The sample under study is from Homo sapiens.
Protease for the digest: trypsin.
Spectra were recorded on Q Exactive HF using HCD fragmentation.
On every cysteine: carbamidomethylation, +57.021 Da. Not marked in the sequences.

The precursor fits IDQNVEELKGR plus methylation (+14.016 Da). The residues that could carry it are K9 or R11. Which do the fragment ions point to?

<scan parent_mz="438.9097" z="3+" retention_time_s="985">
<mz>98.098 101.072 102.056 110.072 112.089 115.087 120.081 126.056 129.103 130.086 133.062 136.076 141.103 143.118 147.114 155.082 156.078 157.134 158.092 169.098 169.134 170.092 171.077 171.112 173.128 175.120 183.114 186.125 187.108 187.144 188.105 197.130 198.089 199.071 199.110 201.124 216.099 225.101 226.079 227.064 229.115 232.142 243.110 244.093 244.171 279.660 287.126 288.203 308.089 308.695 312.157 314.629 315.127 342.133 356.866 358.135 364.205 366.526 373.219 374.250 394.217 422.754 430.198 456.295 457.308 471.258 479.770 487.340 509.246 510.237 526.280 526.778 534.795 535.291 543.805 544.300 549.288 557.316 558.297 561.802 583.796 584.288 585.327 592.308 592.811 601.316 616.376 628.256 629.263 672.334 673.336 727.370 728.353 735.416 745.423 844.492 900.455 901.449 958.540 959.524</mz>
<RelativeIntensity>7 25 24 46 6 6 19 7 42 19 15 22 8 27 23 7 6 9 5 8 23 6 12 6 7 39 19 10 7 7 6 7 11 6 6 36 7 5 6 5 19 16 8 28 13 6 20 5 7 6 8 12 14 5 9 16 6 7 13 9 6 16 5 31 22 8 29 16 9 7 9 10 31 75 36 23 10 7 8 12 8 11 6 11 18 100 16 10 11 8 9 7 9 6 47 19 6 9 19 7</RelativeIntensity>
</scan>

y_1 at 175.120 and y_2 at 232.142 will fit K9 but will not fit R11. The site is K9, that is, IDQNVEELK(me)GR.

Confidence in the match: fairly high, 90%
Fragment assignments: y_10(2+) 601.316, y_9-17(2+) 535.291, y_6 745.423, y_1 175.120, y_9(2+) 543.805, a_2 201.124, y_9-18(2+) 534.795, y_8(2+) 479.770, immonium Q 101.072, immonium E 102.056, y_8 958.540, y_7 844.492, b_2 229.115, y_10-17(2+) 592.811, y_5 616.376, int DQN 358.135, y_2 232.142, y_4 487.340, y_7(2+) 422.754, y_4(2+) 244.171, y_6(2+) 373.219, b_10-18(2+) 561.802, y_10-18(2+) 592.308, y_3 374.250, y_8-17(2+) 471.258, y_6-18(2+) 364.205, y_5(2+) 308.695, y_1-17 158.092